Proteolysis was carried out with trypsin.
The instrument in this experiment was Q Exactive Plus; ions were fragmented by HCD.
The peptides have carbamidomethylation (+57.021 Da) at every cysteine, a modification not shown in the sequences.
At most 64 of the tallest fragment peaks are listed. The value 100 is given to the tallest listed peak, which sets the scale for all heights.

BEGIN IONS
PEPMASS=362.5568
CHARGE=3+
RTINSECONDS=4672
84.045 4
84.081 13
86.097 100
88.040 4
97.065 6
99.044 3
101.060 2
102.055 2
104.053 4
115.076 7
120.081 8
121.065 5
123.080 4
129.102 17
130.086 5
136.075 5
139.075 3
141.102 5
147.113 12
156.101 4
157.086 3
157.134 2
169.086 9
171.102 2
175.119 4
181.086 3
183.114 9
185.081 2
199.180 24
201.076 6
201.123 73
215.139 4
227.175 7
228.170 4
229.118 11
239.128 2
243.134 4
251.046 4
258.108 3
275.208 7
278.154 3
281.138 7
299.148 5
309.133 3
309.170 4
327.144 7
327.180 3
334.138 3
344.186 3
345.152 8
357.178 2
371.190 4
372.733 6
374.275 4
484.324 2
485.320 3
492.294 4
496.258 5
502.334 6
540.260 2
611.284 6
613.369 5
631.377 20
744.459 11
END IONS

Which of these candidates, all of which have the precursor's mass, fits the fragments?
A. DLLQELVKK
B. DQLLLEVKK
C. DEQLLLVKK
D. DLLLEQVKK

Which one? D, DLLLEQVKK. Looking at matched b and y ions, we get 6 for A, 4 for B, 3 for C and 8 for D.

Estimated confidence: confident
Matched peaks: 84.045 imm(E-H2O), 84.081 imm(K-NH3), 86.097 imm(L/I), 88.040 a1, 102.055 imm(E), 129.102 y1-H2O, 130.086 y1-NH3, 147.113 y1, 199.180 internal-LL-CO, 201.123 a2, 215.139 internal-LE-CO, 227.175 internal-LL, 228.170 internal-VK, 229.118 b2, 243.134 internal-LE, 258.108 internal-EQ, 275.208 y2, 357.178 internal-EQV, 371.190 internal-LEQ, 372.733 y6²⁺, 374.275 y3, 484.324 y4-H2O, 502.334 y4, 613.369 y5-H2O, 631.377 y5, 744.459 y6